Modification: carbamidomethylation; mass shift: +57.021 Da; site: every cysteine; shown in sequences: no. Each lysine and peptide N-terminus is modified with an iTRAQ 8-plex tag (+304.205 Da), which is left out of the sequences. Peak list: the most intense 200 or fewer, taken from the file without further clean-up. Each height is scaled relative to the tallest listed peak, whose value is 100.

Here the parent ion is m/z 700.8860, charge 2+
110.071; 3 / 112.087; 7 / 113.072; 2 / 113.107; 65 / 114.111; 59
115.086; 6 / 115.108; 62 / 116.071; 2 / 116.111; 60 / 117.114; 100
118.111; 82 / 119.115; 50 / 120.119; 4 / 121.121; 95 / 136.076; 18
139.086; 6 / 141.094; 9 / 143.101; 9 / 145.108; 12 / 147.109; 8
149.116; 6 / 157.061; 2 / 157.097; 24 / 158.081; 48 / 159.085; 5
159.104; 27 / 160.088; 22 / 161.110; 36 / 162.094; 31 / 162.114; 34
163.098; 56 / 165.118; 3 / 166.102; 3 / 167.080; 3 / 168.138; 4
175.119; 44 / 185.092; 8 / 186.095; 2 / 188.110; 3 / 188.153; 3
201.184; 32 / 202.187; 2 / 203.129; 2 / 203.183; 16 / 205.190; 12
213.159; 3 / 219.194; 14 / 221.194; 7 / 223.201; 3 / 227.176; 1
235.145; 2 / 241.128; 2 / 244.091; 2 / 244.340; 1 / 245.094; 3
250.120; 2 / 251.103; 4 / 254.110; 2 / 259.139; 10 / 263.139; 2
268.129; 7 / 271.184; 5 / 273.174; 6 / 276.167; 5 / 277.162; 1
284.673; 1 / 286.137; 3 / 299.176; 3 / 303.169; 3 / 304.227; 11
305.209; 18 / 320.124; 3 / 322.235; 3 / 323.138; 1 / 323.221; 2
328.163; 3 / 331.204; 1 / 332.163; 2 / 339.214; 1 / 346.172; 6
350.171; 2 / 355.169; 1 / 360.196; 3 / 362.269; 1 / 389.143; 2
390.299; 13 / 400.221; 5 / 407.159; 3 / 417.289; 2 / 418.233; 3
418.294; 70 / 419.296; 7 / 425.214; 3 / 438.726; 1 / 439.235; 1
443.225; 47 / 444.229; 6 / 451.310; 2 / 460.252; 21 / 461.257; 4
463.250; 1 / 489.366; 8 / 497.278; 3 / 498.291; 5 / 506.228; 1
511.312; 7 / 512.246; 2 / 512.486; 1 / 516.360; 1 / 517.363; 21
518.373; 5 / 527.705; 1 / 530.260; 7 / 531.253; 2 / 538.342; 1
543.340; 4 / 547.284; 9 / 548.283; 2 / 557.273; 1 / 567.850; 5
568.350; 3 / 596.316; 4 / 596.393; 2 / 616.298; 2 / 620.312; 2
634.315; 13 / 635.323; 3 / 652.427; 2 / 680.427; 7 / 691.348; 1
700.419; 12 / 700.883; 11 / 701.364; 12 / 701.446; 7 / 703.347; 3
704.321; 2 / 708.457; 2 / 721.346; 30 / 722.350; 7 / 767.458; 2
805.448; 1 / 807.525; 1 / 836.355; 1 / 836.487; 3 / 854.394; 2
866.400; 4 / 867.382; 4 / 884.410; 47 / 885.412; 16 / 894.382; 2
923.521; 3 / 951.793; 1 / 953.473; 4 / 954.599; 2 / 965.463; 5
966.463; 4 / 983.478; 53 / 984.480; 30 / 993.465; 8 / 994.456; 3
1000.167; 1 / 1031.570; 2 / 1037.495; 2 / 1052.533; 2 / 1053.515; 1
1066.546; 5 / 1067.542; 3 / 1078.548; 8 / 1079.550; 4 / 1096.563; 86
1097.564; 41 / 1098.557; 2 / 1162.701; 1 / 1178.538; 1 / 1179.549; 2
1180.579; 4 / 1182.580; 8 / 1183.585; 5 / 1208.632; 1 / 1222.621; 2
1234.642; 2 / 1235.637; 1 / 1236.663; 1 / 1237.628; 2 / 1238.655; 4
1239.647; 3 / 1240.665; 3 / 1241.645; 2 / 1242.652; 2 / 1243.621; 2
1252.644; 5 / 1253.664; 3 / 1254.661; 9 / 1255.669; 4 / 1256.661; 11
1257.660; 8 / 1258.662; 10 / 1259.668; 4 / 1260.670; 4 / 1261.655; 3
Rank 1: LVYSSSPSTR, secure
Modified residues: only the fixed ones
Formula: C54[13C]7H101N16[15N]O20
Calculated monoisotopic mass: 1399.7614 Da
Cleavages seen: 8 of 9
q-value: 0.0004
Protein match: 3-beta hydroxysteroid dehydrogenase/isomerase domain-containing protein (PTTT1_LOCUS23443, A0A8J9X4Z7)
Location: 144-153
Species: Phaeodactylum tricornutum
Observed mass: 1399.757 Da
Marked peaks: immonium R-NH3 (112.087), tag reporter (113.107), tag reporter (114.111), tag reporter (115.108), tag reporter (116.111), tag reporter (117.114), tag reporter (118.111), tag reporter (119.115), tag reporter (120.119), tag reporter (121.121), immonium Y (136.076), y1 (175.119), y2-NH3 (259.139), internal-PST-H2O (268.129), y2 (276.167), internal-PST (286.137), internal-VYS-H2O (332.163), y3-NH3 (346.172), internal-VYS (350.171), a1 (390.299), b1 (418.294), b1 isotope (419.296), y4-NH3 (443.225), y4-NH3 isotope (444.229), y4 (460.252), y4 isotope (461.257), a2 (489.366), b2 (517.363), y5-NH3 (530.260), y5 (547.284), y5 isotope (548.283), y6-H2O (616.298), y6 (634.315), y6 isotope (635.323), a3 (652.427), b3 (680.427), precursor++ (700.883), y7-NH3 (704.321), y7 (721.346), y7 isotope (722.350), b4 (767.458), b5-H2O (836.487), y8-H2O (866.400), y8-NH3 (867.382), y8 (884.410), y8 isotope (885.412), b6-H2O (923.521), y9-H2O (965.463), y9-H2O isotope (966.463), y9 (983.478), y9 isotope (984.480), b9-H2O (1208.632)

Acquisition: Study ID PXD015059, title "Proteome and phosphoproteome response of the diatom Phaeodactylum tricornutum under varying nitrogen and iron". Sample from Phaeodactylum tricornutum. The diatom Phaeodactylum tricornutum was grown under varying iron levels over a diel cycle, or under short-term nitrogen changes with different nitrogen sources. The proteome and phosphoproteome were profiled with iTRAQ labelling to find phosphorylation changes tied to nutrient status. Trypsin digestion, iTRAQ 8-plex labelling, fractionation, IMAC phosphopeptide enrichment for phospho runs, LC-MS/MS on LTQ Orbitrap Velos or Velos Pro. Experimental condition: material: cells. Proteins were proteolysed with trypsin. Instrument of acquisition: LTQ Orbitrap Velos.